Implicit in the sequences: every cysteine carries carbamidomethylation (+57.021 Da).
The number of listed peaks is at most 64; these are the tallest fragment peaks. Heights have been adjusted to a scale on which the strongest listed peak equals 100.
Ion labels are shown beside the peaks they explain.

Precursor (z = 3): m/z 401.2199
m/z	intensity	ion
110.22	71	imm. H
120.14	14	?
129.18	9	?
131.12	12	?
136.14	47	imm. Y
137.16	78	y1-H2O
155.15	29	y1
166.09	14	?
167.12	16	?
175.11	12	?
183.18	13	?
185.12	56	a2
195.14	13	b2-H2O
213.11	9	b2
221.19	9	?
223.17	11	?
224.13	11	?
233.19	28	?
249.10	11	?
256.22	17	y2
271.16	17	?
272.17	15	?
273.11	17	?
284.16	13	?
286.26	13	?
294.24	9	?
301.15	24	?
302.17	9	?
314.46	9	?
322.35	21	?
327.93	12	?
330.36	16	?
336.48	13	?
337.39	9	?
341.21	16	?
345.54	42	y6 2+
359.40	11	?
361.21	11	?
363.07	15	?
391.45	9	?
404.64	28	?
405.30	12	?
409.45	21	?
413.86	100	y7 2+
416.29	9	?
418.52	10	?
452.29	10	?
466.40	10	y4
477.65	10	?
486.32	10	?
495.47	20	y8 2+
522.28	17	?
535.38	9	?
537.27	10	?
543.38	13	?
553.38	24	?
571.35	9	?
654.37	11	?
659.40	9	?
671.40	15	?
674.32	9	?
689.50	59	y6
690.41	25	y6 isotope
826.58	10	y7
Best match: DPYHGR[+10.0083]PLTK[+8.0142], near certain, 99%
From protein: Procollagen galactosyltransferase 1 (COLGALT1, Q8NBJ5)
Location: 398-407
Precursor neutral mass: 1200.638 Da
Residues the ladder does not order: D1-P2, G5-R6, P7-L8

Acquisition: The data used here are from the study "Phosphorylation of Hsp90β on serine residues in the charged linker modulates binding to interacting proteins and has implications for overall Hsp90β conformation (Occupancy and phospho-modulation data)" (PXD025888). Origin (species): Homo sapiens. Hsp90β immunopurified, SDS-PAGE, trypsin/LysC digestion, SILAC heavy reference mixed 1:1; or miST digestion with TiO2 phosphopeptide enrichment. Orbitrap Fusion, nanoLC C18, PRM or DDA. Instrument | Orbitrap Fusion. Expect fragment mass errors of up to 0.5 m/z.